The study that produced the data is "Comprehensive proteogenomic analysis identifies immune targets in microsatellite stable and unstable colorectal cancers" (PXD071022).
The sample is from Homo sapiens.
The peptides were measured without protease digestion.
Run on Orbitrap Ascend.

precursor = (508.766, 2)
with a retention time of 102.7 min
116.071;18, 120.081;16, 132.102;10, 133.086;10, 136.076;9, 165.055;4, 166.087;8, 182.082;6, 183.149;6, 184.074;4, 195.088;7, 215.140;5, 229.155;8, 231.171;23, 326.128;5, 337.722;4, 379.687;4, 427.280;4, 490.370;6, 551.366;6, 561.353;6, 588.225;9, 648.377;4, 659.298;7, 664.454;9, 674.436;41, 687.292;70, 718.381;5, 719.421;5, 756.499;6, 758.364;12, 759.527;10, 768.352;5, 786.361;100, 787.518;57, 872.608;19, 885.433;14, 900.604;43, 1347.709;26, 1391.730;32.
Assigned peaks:
132.10: y1 +I
231.17: y2 +V
195.09: b2 +GH
326.13: b3 +M
588.23: b5 +FD
687.29: b6 +V
786.36: b7 +V
885.43: b8 +V
768.35: b7-H2O
659.30: a6
758.36: a7
120.08: imm F
ID: GHMFDVVVI
Probability correct: 0.99
Theoretical neutral mass: 1015.5161 Da | Matched intensity: 43% | Measured neutral mass: 1015.517 Da